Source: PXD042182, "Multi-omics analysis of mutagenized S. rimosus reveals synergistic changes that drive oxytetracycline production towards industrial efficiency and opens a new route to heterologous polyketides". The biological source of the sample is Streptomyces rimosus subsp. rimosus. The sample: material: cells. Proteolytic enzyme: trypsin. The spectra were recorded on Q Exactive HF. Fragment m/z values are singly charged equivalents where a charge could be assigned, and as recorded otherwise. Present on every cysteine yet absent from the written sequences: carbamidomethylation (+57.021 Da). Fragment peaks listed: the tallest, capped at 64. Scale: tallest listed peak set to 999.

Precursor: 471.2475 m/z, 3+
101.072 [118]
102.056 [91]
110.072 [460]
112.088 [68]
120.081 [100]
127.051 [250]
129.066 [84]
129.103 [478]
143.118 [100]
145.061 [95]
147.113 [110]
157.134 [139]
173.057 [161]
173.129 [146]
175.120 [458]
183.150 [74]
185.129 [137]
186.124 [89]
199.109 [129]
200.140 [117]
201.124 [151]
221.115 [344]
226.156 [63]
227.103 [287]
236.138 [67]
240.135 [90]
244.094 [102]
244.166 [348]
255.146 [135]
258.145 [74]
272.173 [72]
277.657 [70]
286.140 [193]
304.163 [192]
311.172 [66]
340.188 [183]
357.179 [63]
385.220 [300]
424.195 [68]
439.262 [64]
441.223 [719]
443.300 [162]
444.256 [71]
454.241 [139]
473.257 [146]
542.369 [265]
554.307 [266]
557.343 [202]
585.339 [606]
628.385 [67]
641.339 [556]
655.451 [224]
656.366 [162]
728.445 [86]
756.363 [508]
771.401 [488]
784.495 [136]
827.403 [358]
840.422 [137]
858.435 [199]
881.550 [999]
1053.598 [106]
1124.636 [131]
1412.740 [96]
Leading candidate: RLDSLADSLHER
Confidence in the match: 0.99
Runners-up: none
Formula: C58H98N20O21 | Precursor mass error: -0.6 ppm | Cleavages seen: 8 of 11 | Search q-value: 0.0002 | Precursor neutral mass: 1410.721 Da | Stretches of unproven order: R1-D3, S4-L5
Peak identities:
101.072 [118] [n/a]
102.056 [91] [imm. E]
110.072 [460] [imm. H]
112.088 [68] [imm. R-NH3]
120.081 [100] [n/a]
127.051 [250] [n/a]
129.066 [84] [n/a]
129.103 [478] [n/a]
143.118 [100] [n/a]
145.061 [95] [n/a]
147.113 [110] [n/a]
157.134 [139] [int LA-CO]
173.057 [161] [n/a]
173.129 [146] [int SL-CO]
175.120 [458] [y1]
183.150 [74] [n/a]
185.129 [137] [int LA]
186.124 [89] [n/a]
199.109 [129] [n/a]
200.140 [117] [n/a]
201.124 [151] [int SL]
221.115 [344] [y3 2+]
226.156 [63] [n/a]
227.103 [287] [n/a]
236.138 [67] [n/a]
240.135 [90] [n/a]
244.094 [102] [n/a]
244.166 [348] [n/a]
255.146 [135] [n/a]
258.145 [74] [n/a]
272.173 [72] [n/a]
277.657 [70] [y4 2+]
286.140 [193] [n/a]
304.163 [192] [y2]
311.172 [66] [n/a]
340.188 [183] [n/a]
357.179 [63] [n/a]
385.220 [300] [b3]
424.195 [68] [y3-NH3]
439.262 [64] [n/a]
441.223 [719] [y3]
443.300 [162] [n/a]
444.256 [71] [n/a]
454.241 [139] [b4-H2O]
473.257 [146] [n/a]
542.369 [265] [n/a]
554.307 [266] [y4]
557.343 [202] [a5]
585.339 [606] [b5]
628.385 [67] [n/a]
641.339 [556] [y5]
655.451 [224] [n/a]
656.366 [162] [n/a]
728.445 [86] [n/a]
756.363 [508] [y6]
771.401 [488] [b7]
784.495 [136] [n/a]
827.403 [358] [y7]
840.422 [137] [b8-H2O]
858.435 [199] [b8]
881.550 [999] [n/a]
1053.598 [106] [n/a]
1124.636 [131] [n/a]
1412.740 [96] [n/a]